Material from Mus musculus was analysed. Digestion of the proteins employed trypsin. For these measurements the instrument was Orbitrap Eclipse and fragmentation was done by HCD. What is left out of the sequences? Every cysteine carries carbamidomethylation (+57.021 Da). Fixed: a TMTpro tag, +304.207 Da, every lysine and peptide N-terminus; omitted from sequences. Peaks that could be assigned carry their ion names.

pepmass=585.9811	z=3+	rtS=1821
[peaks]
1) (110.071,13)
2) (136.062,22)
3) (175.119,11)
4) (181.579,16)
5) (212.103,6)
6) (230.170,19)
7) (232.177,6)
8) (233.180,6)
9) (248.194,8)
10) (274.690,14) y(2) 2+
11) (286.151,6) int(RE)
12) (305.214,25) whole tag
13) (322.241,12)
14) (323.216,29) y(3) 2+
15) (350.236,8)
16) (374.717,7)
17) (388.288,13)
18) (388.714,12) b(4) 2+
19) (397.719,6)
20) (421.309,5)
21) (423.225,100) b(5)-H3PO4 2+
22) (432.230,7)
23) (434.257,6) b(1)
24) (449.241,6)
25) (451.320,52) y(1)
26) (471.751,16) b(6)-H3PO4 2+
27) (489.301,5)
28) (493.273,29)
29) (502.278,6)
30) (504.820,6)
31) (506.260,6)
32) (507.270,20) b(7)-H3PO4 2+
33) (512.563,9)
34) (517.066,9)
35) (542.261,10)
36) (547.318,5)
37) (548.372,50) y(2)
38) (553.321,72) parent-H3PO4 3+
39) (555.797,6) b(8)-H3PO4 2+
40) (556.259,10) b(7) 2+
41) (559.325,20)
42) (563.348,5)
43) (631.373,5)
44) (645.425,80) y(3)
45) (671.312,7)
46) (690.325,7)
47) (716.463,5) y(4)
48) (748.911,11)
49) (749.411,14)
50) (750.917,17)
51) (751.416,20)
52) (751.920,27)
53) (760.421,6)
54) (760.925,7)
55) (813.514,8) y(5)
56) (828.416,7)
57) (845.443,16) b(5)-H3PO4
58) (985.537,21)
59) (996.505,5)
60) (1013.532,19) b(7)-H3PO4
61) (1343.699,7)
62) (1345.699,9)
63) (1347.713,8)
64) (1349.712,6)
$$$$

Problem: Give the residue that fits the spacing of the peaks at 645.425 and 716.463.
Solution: A residue mass of 71.037, that of alanine (A), matches the observed gap of 71.038.

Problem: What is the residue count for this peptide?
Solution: 10 residues long.

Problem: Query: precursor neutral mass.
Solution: 1754.921 Da, i.e. (m/z − 1.00728) × 3.

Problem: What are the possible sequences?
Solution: EREGS[Phospho]PAPPK [0.99]

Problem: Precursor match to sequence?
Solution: Calculation gives m/z 585.9811, hence an error of +0.1 ppm.

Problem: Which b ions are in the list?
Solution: b1, b4 and b7.

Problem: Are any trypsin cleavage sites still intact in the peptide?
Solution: The missed-cleavage count is 1, with no cut after R2.

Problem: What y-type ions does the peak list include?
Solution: y1, y2, y3, y4 and y5.